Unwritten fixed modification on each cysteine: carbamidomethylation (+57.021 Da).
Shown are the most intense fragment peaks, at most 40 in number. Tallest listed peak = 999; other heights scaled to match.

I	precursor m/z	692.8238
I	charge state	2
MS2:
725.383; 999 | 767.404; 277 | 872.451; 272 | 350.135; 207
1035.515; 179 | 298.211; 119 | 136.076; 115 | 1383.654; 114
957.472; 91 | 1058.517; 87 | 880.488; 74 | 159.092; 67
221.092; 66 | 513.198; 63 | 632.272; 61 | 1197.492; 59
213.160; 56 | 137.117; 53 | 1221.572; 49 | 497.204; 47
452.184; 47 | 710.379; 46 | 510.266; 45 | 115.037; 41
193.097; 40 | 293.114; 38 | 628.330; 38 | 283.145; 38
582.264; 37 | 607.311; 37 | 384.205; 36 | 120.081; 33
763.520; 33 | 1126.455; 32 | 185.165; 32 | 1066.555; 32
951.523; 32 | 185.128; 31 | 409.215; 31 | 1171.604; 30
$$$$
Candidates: {"YGEYFPGTGDLR(+10)": "99%"}
Mass error: -0.3 ppm
Matched intensity: 61%
Cleavages seen: 8 of 11
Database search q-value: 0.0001
Observed mass: 1383.633 Da
Residues the ladder does not order: G7-D10
Peak labels: 185.128 -> y1 +R(+10), 298.211 -> y2 +L, 628.330 -> y6, 725.383 -> y7 +P, 872.451 -> y8 +F, 1035.515 -> y9 +Y, 1221.572 -> y11 +GE, 221.092 -> b2 +YG, 350.135 -> b3 +E, 513.198 -> b4 +Y, 193.097 -> a2, 293.114 -> int(EY), 497.204 -> int(GEYF), 120.081 -> immonium F, 136.076 -> immonium Y

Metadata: The analysed material came from Homo sapiens. Sample details: strain: Jurkat T cells with heavy-labelled Raji B cells; material: PD-1-OST affinity-purified complexes from cell lysate; extract: Strep-Tactin affinity purification. The protein sample was treated with trypsin for digestion. Spectrometer: Orbitrap Fusion Lumos. Fragment peaks have been charge-reduced to 1+ wherever their charge could be determined.